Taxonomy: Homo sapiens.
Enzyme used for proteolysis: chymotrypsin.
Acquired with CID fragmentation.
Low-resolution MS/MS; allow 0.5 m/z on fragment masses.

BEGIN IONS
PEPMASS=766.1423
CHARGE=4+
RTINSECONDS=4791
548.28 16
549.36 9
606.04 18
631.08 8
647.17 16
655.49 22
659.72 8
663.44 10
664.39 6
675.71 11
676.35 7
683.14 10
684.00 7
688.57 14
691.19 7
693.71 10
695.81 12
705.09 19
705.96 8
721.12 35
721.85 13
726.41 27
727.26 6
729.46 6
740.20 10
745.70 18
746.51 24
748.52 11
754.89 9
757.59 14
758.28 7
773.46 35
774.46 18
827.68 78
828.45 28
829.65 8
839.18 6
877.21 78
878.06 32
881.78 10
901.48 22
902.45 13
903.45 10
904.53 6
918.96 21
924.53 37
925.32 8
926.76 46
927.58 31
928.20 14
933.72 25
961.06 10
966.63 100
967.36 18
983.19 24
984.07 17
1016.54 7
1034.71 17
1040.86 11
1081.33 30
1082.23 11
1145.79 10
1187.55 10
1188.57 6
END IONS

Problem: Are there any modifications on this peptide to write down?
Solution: Modifications to report: none.

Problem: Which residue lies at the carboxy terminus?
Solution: Phenylalanine, i.e. F.

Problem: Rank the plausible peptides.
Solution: YQQKPGQAPVLVVYDDSDRPSGIPERF, 0.99

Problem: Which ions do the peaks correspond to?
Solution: y4 or b4 at 548.28; b11 2+ at 606.04; b12 2+ at 655.49; b13 2+ at 705.09; y19 3+ or b19 3+ at 721.12; y14 2+ at 827.68; y15 2+ at 877.21; b8 or b16 2+ at 901.48; y25 3+ at 924.53; y16 2+ at 926.76; y17 2+ at 983.19; y19 2+ at 1081.33

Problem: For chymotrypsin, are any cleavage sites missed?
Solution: 3, located after Y1, L11 and Y14.

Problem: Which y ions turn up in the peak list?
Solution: y14, y15, y16, y17, y19 and y25.

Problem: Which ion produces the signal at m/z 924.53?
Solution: The ion y25 3+ accounts for m/z 924.53: the last 25 residues (QKPGQAPVLVVYDDSDRPSGIPERF), charge 3+.

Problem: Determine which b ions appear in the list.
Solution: b11, b12 and b13.